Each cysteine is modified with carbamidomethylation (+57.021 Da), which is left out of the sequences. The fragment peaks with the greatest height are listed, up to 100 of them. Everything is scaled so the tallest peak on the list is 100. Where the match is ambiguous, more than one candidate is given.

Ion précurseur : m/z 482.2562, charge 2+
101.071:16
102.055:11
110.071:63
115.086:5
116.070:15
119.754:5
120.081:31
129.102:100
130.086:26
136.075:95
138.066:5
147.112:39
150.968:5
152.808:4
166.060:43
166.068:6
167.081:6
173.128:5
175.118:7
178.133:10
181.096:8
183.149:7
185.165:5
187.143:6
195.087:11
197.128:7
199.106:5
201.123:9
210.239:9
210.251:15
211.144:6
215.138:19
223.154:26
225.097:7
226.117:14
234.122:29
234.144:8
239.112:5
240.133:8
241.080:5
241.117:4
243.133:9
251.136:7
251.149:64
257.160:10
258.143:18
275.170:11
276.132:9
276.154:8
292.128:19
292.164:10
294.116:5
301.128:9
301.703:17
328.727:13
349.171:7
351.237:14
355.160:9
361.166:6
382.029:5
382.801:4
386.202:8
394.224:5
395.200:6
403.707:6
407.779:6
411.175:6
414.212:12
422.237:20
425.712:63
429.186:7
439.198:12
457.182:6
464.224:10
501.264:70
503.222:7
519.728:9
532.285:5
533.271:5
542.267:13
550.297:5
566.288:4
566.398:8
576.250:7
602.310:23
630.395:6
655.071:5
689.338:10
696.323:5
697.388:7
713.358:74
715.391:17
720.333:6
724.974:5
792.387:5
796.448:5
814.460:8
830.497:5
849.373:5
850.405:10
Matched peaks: 101.07 = Imm-Q; 110.07 = Imm-H; 120.08 = Imm-F; 129.10 = y1-H2O; 130.09 = y1-NH3; 136.08 = Imm-Y; 147.11 = y1; 223.15 = a2; 251.15 = b2; 257.16 = y2-H2O; 258.14 = y2-NH3; 275.17 = y2; 276.13 = internal-QF; 292.13 = internal-YQ; 301.13 = internal-HY; 414.21 = b3; 422.24 = y3; 425.71 = y6(2+); 429.19 = internal-HYQ; 439.20 = internal-YQF; 532.29 = y4-H2O; 533.27 = y4-NH3; 542.27 = b4; 550.30 = y4; 576.25 = internal-HYQF; 689.34 = b5; 713.36 = y5
Best hit: LHYQFQK, probability 99%
Elemental formula: C46H66N12O11
Theoretical neutral mass: 962.4974 Da
Precursor error: +0.5 ppm
Intensity explained: 53%
Backbone bonds with an ion: 6 of 6
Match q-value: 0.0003
Protein match: Proteasome subunit beta (LOC116296427, A0A6P8HV76)
Precursor neutral mass: 962.498 Da
Another precursor seems to contribute: YKKPIVLTPQEK [z=3] - 276.15 = y2; 292.16 = b2; 501.26 = y4; 602.31 = y5; 630.40 = b5; 715.39 = y6; 814.46 = y7

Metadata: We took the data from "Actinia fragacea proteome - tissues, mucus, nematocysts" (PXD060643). Organism: Actinia fragacea. Recorded for this sample: extract: SDT buffer protein extract, trypsin digest. Peptides were generated by digestion with trypsin. The peptides were measured on Q Exactive HF.